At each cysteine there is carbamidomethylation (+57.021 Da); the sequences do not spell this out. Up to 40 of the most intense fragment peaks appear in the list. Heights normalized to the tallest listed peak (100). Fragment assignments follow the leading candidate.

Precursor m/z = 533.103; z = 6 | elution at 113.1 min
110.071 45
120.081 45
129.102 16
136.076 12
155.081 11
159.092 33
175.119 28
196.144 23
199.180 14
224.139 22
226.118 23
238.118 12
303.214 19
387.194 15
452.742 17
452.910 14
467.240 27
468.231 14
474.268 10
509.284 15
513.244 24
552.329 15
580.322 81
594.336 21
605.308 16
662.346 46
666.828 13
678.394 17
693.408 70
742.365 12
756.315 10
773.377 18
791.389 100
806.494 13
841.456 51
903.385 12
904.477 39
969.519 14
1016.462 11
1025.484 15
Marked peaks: 175.119 = y1 | 474.268 = y4 | 605.308 = y5 | 742.365 = y6 | 1025.484 = y9 | 513.244 = y9(2+) | 666.828 = y12(2+) | 756.315 = b6 | 903.385 = b7 | 1016.462 = b8 | 110.071 = imm H | 120.081 = imm F
Best hit: MDHLVCFLPGTLALGVHHGLPADHMDLAR
Est. probability: 90%
Theoretical neutral mass: 3192.5783 Da; Matched intensity: 24%; Bond coverage: 9 of 28; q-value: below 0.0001; Species: Mus musculus; Neutral mass: 3192.574 Da; Order taken from the database: M1-C6, P9-H17, H18-L20, P21-D23, D26-A28

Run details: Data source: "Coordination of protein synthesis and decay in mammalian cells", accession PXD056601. The sample was taken from Mus musculus. Peptides were produced with trypsin as the protease. The measurements used Orbitrap Exploris 480 as the mass spectrometer and HCD for fragmentation.